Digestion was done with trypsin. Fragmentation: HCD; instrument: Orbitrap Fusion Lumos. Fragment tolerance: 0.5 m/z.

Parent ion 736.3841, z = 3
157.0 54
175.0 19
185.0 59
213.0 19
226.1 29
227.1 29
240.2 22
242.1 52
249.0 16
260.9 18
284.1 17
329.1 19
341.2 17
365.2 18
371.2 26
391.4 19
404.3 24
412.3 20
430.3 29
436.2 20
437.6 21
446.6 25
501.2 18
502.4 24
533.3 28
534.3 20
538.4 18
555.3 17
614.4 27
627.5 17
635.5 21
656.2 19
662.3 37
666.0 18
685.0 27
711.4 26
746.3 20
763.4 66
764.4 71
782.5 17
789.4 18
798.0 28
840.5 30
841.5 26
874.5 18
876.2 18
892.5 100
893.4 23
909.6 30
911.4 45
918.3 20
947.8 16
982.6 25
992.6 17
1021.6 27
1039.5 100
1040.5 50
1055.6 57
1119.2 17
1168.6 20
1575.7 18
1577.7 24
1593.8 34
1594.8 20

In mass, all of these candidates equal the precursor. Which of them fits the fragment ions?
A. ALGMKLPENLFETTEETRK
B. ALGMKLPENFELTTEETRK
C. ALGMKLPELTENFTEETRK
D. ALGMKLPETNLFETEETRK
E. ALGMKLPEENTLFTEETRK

D

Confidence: very strong
Ion assignments:
- a2, 157.0
- b2, 185.0
- b3, 242.1
- y3, 404.3
- b5, 501.2
- y4, 533.3
- b6, 614.4
- y16+++, 656.2
- y5, 662.3
- b7, 711.4
- y6-NH3, 746.3
- y6, 763.4
- b14-H2O++, 764.4
- b8, 840.5
- y7-H2O, 874.5
- y7, 892.5
- y7 isotope, 893.4
- y15++, 918.3
- y8, 1039.5
- y8 isotope, 1040.5
- b10, 1055.6
- b11, 1168.6
- y13-H2O, 1575.7
- y13, 1593.8
- y13 isotope, 1594.8